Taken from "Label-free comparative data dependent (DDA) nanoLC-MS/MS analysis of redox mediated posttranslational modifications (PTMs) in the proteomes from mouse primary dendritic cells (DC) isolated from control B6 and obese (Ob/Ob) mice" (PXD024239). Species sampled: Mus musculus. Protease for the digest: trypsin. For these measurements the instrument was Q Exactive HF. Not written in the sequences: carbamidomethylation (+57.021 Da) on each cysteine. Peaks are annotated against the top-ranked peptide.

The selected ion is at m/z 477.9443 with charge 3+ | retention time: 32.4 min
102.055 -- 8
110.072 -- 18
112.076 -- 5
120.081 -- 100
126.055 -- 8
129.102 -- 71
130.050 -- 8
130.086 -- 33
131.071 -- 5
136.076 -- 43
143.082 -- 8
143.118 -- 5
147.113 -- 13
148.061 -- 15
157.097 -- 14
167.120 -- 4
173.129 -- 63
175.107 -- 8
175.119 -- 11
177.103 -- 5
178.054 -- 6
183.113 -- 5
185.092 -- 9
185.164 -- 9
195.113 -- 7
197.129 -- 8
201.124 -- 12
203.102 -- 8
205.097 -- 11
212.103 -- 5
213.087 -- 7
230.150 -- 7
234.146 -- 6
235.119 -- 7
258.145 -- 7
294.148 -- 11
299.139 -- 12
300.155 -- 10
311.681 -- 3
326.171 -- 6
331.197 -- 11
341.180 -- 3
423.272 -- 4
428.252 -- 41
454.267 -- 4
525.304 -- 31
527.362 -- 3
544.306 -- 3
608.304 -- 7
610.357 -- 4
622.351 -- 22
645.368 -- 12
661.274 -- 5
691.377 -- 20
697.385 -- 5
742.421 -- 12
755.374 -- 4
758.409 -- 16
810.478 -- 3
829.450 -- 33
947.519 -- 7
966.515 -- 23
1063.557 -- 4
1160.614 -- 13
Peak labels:
ion	m/z
y1	147.11
y2	234.15
y3	331.20
y4	428.25
y5	525.30
y6	622.35
y6 2+	311.68
y9	947.52
b2	201.12
b3	258.15
b7	697.39
b8	810.48
b9 2+	454.27
y1-H2O	129.10
y1-NH3	130.09
y3-H2O 2+	157.10
b2-H2O	183.11
a2	173.13
a3	230.15
internal PDL	326.17
internal KPD	341.18
Interpretation: SLGVKPDLPPPPSK 0.99
Mods: none | Error: -1.6 ppm | Matched intensity: 41% | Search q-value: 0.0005 | Protein match: Host cell factor 1 (Hcfc1, Q61191) | Location: 1800-1813 | Species: Mus musculus | Precursor neutral mass: 1430.811 Da | Specificity: one end was not made by the enzyme | Order not fixed by the main ion series: S1-L2, V4-K5, P6-D7